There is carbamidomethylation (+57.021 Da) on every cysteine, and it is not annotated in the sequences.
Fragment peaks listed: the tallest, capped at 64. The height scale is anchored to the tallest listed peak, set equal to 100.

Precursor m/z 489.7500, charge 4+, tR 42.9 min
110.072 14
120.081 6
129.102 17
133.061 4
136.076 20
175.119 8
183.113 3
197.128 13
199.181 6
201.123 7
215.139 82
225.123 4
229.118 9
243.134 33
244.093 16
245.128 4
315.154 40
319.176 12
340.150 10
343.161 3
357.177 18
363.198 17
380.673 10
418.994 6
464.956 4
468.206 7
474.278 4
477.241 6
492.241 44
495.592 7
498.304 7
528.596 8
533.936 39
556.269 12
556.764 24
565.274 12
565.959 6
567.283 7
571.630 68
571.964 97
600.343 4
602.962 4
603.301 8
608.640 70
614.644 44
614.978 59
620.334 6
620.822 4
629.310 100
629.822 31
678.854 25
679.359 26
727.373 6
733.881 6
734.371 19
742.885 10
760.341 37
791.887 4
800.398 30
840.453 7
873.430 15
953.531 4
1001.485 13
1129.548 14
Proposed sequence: IELDQVKQQLMHETSR with an M+1 precursor
Conf.: 0.85
Other candidates: something else - 0.15
Mods: none
Theoretical neutral mass: 1953.9942 Da
Share of listed intensity explained: 70%
Taxon: Homo sapiens
Ions assigned:
H immonium	110.072
y1	175.119
internal-LD-CO	201.123
a2	215.139
b2-H2O	225.123
internal-LD	229.118
b2	243.134
internal-DQ	244.093
y2-NH3	245.128
y5²⁺	315.154
internal-DQV	343.161
internal-LDQ	357.177
y3	363.198
y6²⁺	380.673
y4	492.241
y12³⁺	495.592
internal-KQQL	498.304
y13³⁺	533.936
y9-H2O²⁺	556.269
y9-NH3²⁺	556.764
y9²⁺	565.274
y14³⁺	571.630
y14³⁺ 13C	571.964
y15³⁺	614.644
y15³⁺ 13C	614.978
y11²⁺	678.854
y11²⁺ 13C	679.359
y12-H2O²⁺	733.881
y12-NH3²⁺	734.371
y12²⁺	742.885
y6	760.341
y13-NH3²⁺	791.887
y13²⁺	800.398
y7	873.430
y8	1001.485
y9	1129.548

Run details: The biological source of the sample is Homo sapiens. For digestion, trypsin was used. Fragmentation technique: HCD.